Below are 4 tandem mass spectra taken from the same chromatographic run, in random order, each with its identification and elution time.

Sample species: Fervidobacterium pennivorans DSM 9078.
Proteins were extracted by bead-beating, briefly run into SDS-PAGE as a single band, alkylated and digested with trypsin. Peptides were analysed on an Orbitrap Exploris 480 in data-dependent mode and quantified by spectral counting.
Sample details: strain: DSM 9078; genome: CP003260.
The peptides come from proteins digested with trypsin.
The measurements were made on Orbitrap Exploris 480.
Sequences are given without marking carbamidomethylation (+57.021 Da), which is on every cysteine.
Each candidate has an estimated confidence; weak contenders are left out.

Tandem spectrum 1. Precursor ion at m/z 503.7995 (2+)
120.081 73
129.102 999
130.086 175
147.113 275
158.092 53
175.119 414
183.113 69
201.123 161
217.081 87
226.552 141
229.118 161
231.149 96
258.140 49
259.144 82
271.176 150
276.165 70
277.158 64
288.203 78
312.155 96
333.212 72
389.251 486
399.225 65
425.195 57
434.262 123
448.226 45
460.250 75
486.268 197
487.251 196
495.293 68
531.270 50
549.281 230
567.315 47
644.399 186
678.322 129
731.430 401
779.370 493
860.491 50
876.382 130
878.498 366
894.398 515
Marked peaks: 120.081 is imm F | 129.102 is y(1)-H2O+ | 130.086 is y(1)-NH3+ | 147.113 is y(1)+ | 259.144 is b(2)-NH3+ | 276.165 is b(2)+ | 333.212 is y(3)+ | 399.225 is SPIT internal | 434.262 is y(4)+ | 460.250 is b(4)+ | 495.293 is parent-NH3++ | 644.399 is y(6)+ | 731.430 is y(7)+ | 860.491 is b(8)+ | 878.498 is y(8)+
Ranked matches:
1) KFSPITSVK (99%)
Apparently also in the isolation window: IDTETCLR, charge 2, m/z 504.24; its peaks: 175.119 is y(1)+ | 229.118 is b(2)+ | 288.203 is y(2)+ | 549.281 is y(4)+ | 678.322 is y(5)+ | 779.370 is y(6)+ | 894.398 is y(7)+
tR = 27.3 min

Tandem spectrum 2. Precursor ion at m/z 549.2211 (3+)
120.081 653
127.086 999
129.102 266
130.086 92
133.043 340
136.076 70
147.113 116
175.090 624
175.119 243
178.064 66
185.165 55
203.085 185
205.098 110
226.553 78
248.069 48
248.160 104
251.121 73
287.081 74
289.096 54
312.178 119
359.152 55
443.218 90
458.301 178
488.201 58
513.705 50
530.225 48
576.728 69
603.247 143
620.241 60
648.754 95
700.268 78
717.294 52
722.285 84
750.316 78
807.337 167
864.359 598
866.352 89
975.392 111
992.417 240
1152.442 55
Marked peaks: 120.081 is imm F | 133.043 is imm C(cam) | 175.090 is a(2)+ | 175.119 is y(1)+ | 203.085 is b(2)+ | 205.098 is FG internal | 248.069 is SC internal | 289.096 is CQ internal | 312.178 is y(2)+ | 443.218 is y(3)+ | 488.201 is y(8)-NH3++ | 576.728 is y(9)++ | 603.247 is y(4)+ | 620.241 is y(10)++ | 648.754 is y(11)++ | 722.285 is y(12)++ | 750.316 is y(5)+ | 807.337 is y(6)+ | 864.359 is y(7)+ | 975.392 is y(8)-NH3+ | 992.417 is y(8)+ | 1152.442 is y(9)+
Ranked matches:
1) AMFGSCQGGFCMHR (99%)
tR = 48.6 min

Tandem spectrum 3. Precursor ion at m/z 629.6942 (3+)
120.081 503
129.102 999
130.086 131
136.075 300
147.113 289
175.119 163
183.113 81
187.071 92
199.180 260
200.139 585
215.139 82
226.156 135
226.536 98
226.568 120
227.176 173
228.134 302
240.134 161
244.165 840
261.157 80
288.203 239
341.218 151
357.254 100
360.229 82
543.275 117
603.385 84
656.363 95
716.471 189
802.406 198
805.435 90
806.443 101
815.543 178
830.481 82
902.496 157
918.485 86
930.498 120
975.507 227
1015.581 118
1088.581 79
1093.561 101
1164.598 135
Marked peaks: 136.075 is imm Y | 175.119 is y(1)+ | 200.139 is a(2)+ | 228.134 is b(2)+ | 288.203 is y(2)+ | 341.218 is b(3)+ | 802.406 is y(7)+ | 830.481 is y(15)++ | 930.498 is y(8)+ | 1093.561 is y(9)+ | 1164.598 is y(10)+
Ranked matches:
1) NILLLGVAYKGNIDDLR (99%)
tR = 82.0 min

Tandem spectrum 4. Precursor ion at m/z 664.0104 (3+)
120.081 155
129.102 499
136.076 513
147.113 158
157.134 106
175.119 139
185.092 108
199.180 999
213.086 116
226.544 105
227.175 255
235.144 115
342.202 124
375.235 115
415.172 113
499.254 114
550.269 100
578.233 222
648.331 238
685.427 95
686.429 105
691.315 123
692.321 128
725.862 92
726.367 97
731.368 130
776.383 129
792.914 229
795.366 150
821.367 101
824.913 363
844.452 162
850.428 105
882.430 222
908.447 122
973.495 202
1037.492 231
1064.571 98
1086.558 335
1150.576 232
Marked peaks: 175.119 is y(1)+ | 185.092 is DP-CO internal | 199.180 is a(2)+ | 213.086 is DP internal | 227.175 is b(2)+ | 342.202 is b(3)+ | 375.235 is y(3)+ | 499.254 is PTDGK internal | 648.331 is y(6)+ | 725.862 is y(13)++ | 726.367 is y(13)++ 13C | 731.368 is y(7)-CH4SO+ | 776.383 is y(14)++ | 792.914 is y(15)-CH4SO++ | 795.366 is y(7)+ | 824.913 is y(15)++ | 844.452 is y(8)-CH4SO+ | 850.428 is y(16)-CH4SO++ | 882.430 is y(16)++ | 908.447 is y(8)+ | 973.495 is y(9)-CH4SO+ | 1037.492 is y(9)+ | 1064.571 is b(10)-H2O+ | 1150.576 is y(10)+
Ranked matches:
1) LIDPTDGKIEIM(+15.99)GTDISR (99%)
tR = 64.2 min